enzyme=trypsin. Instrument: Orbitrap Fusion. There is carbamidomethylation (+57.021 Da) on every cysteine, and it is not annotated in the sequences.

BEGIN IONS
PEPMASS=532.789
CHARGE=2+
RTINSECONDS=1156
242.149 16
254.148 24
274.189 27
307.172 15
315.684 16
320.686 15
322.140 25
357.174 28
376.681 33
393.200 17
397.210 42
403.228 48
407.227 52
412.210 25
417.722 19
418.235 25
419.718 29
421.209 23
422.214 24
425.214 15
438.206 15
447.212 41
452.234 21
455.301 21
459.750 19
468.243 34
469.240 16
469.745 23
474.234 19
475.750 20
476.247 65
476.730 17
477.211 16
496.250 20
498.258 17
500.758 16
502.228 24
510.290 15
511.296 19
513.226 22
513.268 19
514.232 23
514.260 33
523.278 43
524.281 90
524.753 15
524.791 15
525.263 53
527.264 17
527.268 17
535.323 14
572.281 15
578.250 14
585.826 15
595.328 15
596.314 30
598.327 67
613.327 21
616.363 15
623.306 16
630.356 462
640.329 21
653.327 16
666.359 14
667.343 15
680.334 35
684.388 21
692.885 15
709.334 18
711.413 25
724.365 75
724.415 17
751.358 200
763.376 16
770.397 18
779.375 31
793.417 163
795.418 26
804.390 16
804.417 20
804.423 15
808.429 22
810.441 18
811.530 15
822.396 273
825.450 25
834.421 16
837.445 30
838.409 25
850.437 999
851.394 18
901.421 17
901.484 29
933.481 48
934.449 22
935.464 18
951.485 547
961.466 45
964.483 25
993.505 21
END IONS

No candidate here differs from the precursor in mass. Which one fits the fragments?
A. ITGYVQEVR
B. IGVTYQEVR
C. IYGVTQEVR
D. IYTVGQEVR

The answer is ITGYVQEVR, option A. Matched b and y ions per candidate: 9 for A, 4 for B, 4 for C and 4 for D.

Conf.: firm, 99%
Matched peaks:
254.15	b3-H2O
274.19	y2
307.17	y5-NH3++
315.68	y5++
322.14	TGY internal
357.17	VQE internal
397.21	y6++
403.23	y3
421.21	TGYV internal
476.25	y8++
513.27	y4-H2O
514.26	y4-NH3
524.28	precursor-NH3++
613.33	y5-NH3
630.36	y5
793.42	y6
850.44	y7
933.48	y8-H2O
934.45	y8-NH3
951.49	y8